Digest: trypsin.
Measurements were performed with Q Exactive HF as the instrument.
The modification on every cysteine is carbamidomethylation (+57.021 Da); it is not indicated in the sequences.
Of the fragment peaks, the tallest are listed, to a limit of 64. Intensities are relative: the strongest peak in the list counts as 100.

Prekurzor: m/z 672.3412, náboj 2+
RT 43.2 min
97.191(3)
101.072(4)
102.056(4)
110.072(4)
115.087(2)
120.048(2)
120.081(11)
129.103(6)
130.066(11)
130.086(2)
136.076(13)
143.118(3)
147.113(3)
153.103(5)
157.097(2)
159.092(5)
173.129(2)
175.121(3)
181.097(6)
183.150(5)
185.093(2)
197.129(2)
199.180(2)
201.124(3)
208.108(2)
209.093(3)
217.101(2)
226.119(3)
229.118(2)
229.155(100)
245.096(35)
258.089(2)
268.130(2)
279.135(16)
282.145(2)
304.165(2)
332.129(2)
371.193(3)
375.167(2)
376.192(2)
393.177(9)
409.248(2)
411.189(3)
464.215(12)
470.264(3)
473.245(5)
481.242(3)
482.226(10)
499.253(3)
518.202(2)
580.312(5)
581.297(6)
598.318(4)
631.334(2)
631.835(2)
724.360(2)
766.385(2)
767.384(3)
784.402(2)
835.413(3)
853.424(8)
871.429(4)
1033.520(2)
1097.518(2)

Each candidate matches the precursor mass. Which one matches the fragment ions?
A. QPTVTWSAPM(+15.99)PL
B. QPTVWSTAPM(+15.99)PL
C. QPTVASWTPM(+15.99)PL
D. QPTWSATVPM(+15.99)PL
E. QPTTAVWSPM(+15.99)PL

Answer: E

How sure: 95%
Fragment ions:
229.155,y2
376.192,y3
473.245,y4
226.119,b2
499.253,b5
598.318,b6
784.402,b7
871.429,b8
409.248,y4-CH4SO
208.108,b2-H2O
209.093,b2-NH3
411.189,b4-NH3
481.242,b5-H2O
482.226,b5-NH3
580.312,b6-H2O
581.297,b6-NH3
766.385,b7-H2O
853.424,b8-H2O
1097.518,b10-H2O
101.072,a1
157.097,int(SP-CO)
185.093,int(SP)
217.101,int(PM(+15.99)-CO)
245.096,int(PM(+15.99))
332.129,int(SPM(+15.99))
371.193,int(PTTA)
470.264,int(PTTAV)
159.092,imm. W